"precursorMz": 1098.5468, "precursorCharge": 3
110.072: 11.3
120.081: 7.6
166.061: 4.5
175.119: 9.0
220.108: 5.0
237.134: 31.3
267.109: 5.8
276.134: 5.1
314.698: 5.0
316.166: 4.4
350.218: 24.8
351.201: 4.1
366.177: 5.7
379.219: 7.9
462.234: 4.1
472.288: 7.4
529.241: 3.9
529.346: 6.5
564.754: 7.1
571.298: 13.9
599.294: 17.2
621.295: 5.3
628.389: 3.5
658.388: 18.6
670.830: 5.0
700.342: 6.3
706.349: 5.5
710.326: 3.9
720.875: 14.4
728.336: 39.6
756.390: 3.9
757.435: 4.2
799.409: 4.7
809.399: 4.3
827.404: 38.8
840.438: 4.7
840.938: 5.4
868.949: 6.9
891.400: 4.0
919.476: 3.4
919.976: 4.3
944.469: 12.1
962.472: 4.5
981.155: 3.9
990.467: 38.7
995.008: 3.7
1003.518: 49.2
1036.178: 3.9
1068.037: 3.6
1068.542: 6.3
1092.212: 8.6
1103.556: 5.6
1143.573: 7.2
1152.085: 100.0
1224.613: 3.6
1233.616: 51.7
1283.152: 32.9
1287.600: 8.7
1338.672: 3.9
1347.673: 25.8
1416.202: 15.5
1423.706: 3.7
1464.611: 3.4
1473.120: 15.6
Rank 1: VSFQHEVYPAEPATGPAAPSQELEERPLSR via the M+1 peak (probable)
Matched intensity: 80%; Bonds covered: 18 of 29; Precursor neutral mass: 3292.619 Da (M+1 peak)
Peak labels: 1152.085 = y22++, 1233.616 = y23++, 1003.518 = y19++, 728.336 = b6, 827.404 = b7, 990.467 = b8, 1283.152 = y24++, 1347.673 = y25++, 599.294 = b5, 1416.202 = y26++, 720.875 = y12++, 571.298 = a5, 110.072 = imm. H, 175.119 = y1, 1287.600 = b11, 1092.212 = precursor-H2O+++, 379.219 = y6++, 120.081 = imm. F, 472.288 = y4, 1143.573 = y22-NH3++, 868.949 = y16++, 1068.542 = y20++ isotope, 700.342 = a6, 267.109 = HE internal, 366.177 = HEV internal, 1103.556 = y21++, 840.938 = y15++ isotope, 276.134 = FQ internal, 314.698 = y5++, 799.409 = a7, 840.438 = y15++, 962.472 = a8, 316.166 = b3-H2O, 919.976 = y17++ isotope, 809.399 = b7-H2O, 757.435 = y6, 462.234 = b4, 1036.178 = y28+++, 1338.672 = y25-H2O++, 710.326 = b6-H2O, 756.390 = y13++, 529.241 = HEVY internal, 995.008 = y19-NH3++, 1423.706 = y12-NH3, 1068.037 = y20++, 1224.613 = y23-H2O++, 628.389 = y5, 919.476 = y17++

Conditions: Origin (species): Homo sapiens. Sample conditions: material: bladder tissue; method: LC-MS/MS, Q Exactive HF. Proteins were cut into peptides with trypsin. For these spectra the fragmentation method was HCD.